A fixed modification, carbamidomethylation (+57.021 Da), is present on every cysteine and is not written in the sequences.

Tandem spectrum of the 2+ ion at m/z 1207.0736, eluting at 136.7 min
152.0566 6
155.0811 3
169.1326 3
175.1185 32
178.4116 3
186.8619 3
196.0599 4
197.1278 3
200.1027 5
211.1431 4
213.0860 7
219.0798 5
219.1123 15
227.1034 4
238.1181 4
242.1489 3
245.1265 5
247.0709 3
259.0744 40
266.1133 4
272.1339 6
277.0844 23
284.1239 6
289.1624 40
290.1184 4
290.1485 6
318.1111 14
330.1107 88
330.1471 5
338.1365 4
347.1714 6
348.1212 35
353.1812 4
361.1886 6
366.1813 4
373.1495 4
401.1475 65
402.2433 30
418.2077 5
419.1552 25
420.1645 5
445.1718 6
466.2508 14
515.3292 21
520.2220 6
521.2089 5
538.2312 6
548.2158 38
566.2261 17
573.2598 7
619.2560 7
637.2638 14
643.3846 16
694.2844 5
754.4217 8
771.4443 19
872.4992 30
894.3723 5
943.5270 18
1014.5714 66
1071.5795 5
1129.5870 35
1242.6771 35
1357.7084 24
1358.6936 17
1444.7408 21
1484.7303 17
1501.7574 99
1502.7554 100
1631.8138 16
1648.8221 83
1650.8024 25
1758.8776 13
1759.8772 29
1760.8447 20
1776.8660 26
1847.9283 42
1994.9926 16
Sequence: EM[Oxidation]AAFAQFGSDLDAATQQLLNR [very high, 99%]
Modified residues: oxidation on M2
Molecular formula: C103H161N29O36S
Calculated mass: 2412.1380 Da
Mass error: -2.2 ppm
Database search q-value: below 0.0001
Protein: ATP synthase subunit alpha (atpA, Q5LNN9)
Residues: 401-422
Fragment matches:
175.1185 → y1
289.1624 → y2
402.2433 → y3
515.3292 → y4
643.3846 → y5
771.4443 → y6
872.4992 → y7
943.5270 → y8
1014.5714 → y9
1129.5870 → y10
1242.6771 → y11
1357.7084 → y12
1444.7408 → y13
1501.7574 → y14
1648.8221 → y15
1776.8660 → y16
1847.9283 → y17
1994.9926 → y18
277.0844 → b2
348.1212 → b3
419.1552 → b4
566.2261 → b5
637.2638 → b6
272.1339 → y2-NH3
754.4217 → y6-NH3
1484.7303 → y14-NH3
1631.8138 → y15-NH3
1758.8776 → y16-H2O
1759.8772 → y16-NH3
213.0860 → b2-CH4SO
259.0744 → b2-H2O
284.1239 → b3-CH4SO
330.1107 → b3-H2O
401.1475 → b4-H2O
548.2158 → b5-H2O
619.2560 → b6-H2O
894.3723 → b8-H2O
538.2312 → a5
200.1027 → internal-AQ
219.0798 → internal-M[Oxidation]A
219.1123 → internal-AF
242.1489 → internal-QL
290.1184 → internal-M[Oxidation]AA
290.1485 → internal-AAF
347.1714 → internal-FAQ
361.1886 → internal-AAFA
418.2077 → internal-AFAQ
1502.7554 → y14+i

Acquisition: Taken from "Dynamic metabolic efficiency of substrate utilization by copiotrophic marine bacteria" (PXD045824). Species listed for the study: Alteromonas macleodii and Ruegeria pomeroyi DSS-3. Digestion was done with trypsin. The data come from Orbitrap Fusion.